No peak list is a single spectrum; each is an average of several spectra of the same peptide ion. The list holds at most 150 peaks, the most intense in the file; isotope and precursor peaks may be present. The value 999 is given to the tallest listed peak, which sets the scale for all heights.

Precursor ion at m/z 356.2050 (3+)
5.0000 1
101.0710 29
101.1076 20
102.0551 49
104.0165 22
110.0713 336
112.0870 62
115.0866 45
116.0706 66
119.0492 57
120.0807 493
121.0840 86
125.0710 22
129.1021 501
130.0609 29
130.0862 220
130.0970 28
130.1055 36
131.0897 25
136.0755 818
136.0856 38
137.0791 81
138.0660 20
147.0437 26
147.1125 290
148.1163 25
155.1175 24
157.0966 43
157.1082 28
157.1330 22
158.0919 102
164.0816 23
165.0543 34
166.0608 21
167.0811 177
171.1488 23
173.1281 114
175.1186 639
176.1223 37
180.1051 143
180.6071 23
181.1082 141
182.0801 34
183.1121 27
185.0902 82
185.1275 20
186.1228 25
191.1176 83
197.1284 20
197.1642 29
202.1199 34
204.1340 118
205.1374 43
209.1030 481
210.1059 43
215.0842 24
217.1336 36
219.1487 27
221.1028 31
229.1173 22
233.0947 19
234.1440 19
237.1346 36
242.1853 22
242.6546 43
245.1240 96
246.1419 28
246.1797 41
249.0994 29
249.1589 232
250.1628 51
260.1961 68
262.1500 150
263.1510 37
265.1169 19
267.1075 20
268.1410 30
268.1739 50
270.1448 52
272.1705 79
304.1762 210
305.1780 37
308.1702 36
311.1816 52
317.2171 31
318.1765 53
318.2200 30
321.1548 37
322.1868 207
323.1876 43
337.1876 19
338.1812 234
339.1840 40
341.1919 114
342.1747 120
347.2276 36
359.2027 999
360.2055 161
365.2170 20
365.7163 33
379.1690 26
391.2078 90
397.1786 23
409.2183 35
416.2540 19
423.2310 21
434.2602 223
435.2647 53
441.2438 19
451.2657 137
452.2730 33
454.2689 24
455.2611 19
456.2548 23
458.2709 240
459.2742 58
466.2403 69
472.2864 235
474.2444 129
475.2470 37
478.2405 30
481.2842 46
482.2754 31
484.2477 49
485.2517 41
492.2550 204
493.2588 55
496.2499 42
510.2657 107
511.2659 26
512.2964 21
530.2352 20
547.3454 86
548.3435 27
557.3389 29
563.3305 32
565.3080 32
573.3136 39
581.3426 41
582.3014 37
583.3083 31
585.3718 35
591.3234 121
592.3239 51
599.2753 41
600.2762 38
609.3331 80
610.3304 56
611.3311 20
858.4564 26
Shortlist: {"HAISTVVPSR": "99%"}
Chemical formula: C46H79N15O14; Explained intensity: 44%; From protein: RNA-binding protein Hfq (hfq, P0A6X3); Location: 57-66; Organism: Escherichia coli; Order taken from the database: H1-A2
Ion assignments:
m/z 359.2027: y(3)
m/z 175.1186: y(1)
m/z 209.1030: b(2)
m/z 110.0713: imm(H)
m/z 458.2709: y(4)
m/z 304.1762: b(3)-H2O
m/z 322.1868: b(3)
m/z 492.2550: b(5)-H2O
m/z 167.0811: int(PS-H2O)
m/z 360.2055: y(3) iso1
m/z 262.1500: y(2)
m/z 180.1051: y(3)++
m/z 591.3234: b(6)-H2O
m/z 342.1747: y(3)-NH3
m/z 341.1919: y(3)-H2O
m/z 510.2657: b(5)
m/z 158.0919: y(1)-NH3
m/z 245.1240: y(2)-NH3
m/z 391.2078: b(4)-H2O
m/z 185.0902: int(PS)
m/z 609.3331: b(6)
m/z 112.0870: imm(R-NH3)
m/z 459.2742: y(4) iso1
m/z 610.3304: b(6) iso1
m/z 493.2588: b(5)-H2O iso1
m/z 592.3239: b(6)-H2O iso1
m/z 210.1059: b(2) iso1
m/z 157.0966: int(PS-CO)
m/z 323.1876: b(3) iso1
m/z 581.3426: a(6)
m/z 263.1510: y(2) iso1
m/z 305.1780: b(3)-H2O iso1
m/z 176.1223: y(1) iso1
m/z 409.2183: b(4)
m/z 482.2754: a(5)
m/z 557.3389: y(5)
m/z 157.1082: y(1)-H2O
m/z 511.2659: b(5) iso1
m/z 180.6071: y(3)++ iso1
m/z 157.1330: int(AI-CO)
m/z 197.1284: int(VP)
m/z 611.3311: b(6) iso2
m/z 185.1275: int(AI)
m/z 441.2438: y(4)-NH3

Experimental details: In terms of species, the sample is from Escherichia coli. Fragmentation = HCD.